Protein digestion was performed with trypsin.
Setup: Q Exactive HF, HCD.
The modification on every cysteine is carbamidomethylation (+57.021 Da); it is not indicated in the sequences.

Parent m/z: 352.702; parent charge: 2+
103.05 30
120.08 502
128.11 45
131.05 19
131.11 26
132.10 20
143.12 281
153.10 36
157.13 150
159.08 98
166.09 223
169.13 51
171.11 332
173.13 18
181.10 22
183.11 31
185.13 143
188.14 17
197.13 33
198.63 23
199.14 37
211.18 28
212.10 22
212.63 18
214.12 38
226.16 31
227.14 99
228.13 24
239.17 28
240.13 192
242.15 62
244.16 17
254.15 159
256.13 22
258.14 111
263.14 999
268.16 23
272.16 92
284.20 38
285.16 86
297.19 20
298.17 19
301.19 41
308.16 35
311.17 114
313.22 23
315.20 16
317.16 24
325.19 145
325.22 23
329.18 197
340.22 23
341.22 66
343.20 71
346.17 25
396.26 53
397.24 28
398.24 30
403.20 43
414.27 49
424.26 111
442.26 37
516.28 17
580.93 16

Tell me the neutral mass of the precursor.
A neutral mass of 703.389 Da follows from (m/z − 1.00728) × 2.

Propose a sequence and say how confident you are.
VAIGTPF
Assignment confidence: probable

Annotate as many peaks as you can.
120.08: imm. F, 143.12: a2+, 153.10: b2-H2O+, 157.13: internal-AI-CO, 159.08: internal-GT, 166.09: y1+, 171.11: b2+, 185.13: internal-AI, 242.15: internal-AIG, 254.15: internal-IGT-H2O, 256.13: internal-GTP, 263.14: y2+, 272.16: internal-IGT, 284.20: b3+, 313.22: a4+, 341.22: b4+, 343.20: internal-AIGT, 346.17: y3-H2O+, 403.20: y4-H2O+, 414.27: a5+, 424.26: b5-H2O+, 442.26: b5+, 516.28: y5-H2O+

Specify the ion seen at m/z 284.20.
The ion b3+ gives the peak at m/z 284.20; it corresponds to the first 3 residues (VAI), charge 1+.

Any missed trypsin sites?
There are none.

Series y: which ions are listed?
y1 and y2.